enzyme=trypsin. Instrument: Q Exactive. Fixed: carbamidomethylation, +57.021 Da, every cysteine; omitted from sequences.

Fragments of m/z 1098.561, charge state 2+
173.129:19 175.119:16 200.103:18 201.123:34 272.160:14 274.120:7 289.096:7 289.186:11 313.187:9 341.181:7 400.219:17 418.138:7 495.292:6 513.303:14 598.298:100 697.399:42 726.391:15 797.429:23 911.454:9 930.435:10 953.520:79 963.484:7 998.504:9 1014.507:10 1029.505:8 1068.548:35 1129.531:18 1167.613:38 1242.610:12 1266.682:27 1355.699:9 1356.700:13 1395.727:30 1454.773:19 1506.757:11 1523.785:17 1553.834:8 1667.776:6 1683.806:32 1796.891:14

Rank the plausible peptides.
  SLAQLCQEVVDGVAKPYYR	99%

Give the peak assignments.
598.298 = y4 | 953.520 = y8 | 1167.613 = y10 | 1068.548 = y9 | 201.123 = b2 | 1683.806 = y14 | 1395.727 = y12 | 1266.682 = y11 | 797.429 = y6 | 173.129 = a2 | 200.103 = AQ internal | 400.219 = b4 | 1523.785 = y13 | 175.119 = y1 | 726.391 = y5 | 1796.891 = y15 | 513.303 = b5 | 272.160 = b3 | 1506.757 = y13-NH3 | 930.435 = b8 | 313.187 = LAQ internal | 998.504 = y17++ | 1029.505 = b9 | 418.138 = CQE internal | 274.120 = LC internal | 289.096 = CQ internal | 495.292 = b5-H2O

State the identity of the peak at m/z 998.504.
The ion at m/z 998.504 is y17++, corresponding to the last 17 residues (AQLCQEVVDGVAKPYYR), charge 2+.

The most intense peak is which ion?
What appears at m/z 598.298 is y4, namely the last 4 residues (PYYR), charge 1+.

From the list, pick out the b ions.
b2, b3, b4, b5, b8 and b9.